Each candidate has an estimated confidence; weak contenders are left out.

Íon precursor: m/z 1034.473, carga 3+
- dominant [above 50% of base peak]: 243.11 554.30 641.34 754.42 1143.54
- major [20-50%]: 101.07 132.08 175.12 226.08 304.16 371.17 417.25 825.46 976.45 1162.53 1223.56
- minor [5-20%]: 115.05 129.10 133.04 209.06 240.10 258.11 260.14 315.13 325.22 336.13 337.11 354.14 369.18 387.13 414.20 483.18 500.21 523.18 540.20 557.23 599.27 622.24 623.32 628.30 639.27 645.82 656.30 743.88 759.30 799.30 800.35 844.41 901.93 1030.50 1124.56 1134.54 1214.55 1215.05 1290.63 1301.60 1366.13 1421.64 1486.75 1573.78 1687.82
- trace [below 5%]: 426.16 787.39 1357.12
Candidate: NQQEGVC[Carbamidomethyl]PEGSIDNSPVKWC[Trioxidation]ALSHLER - 90%
Intensity explained: 87%
Backbone bonds with an ion: 21 of 26
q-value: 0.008
Protein match: Serotransferrin (Tf, Q921I1)
Species: Mus musculus
Neutral mass: 3100.397 Da
What each peak is:
641.34 y5
243.11 b2
754.42 y6
554.30 y4
1143.54 y20²⁺
825.46 y7
976.45 y8
175.12 y1
1162.53 y9
1223.56 y21²⁺
417.25 y3
371.17 b3
226.08 b2-NH3
304.16 y2
101.07 imm Q
1301.60 y23²⁺
1486.75 y12
1290.63 y10
500.21 b4
1030.50 y18²⁺
743.88 y12²⁺
354.14 b3-NH3
1215.05 y21-NH3²⁺
599.27 int. PEGSID
258.11 int. QE
1421.64 y25-NH3²⁺
1366.13 y24²⁺
645.82 y10²⁺
1687.82 y14
656.30 b6
639.27 b6-NH3
1134.54 y20-H2O²⁺
133.04 imm C(cam)
540.20 b5-NH3
483.18 b4-NH3
315.13 int. QEG
240.10 int. QE-H2O
325.22 int. PVK
387.13 int. C[Carbamidomethyl]PE
557.23 b5
844.41 y14²⁺
1214.55 y21-H2O²⁺
1573.78 y13
623.32 y5-H2O
628.30 a6
799.30 b7-NH3
414.20 int. QEGV
901.93 y15²⁺
787.39 y13²⁺
1357.12 y24-H2O²⁺

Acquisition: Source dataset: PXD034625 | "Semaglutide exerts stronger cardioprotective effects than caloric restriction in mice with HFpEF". The specimen is from Mus musculus. For digestion, trypsin was used. Fragmented by HCD.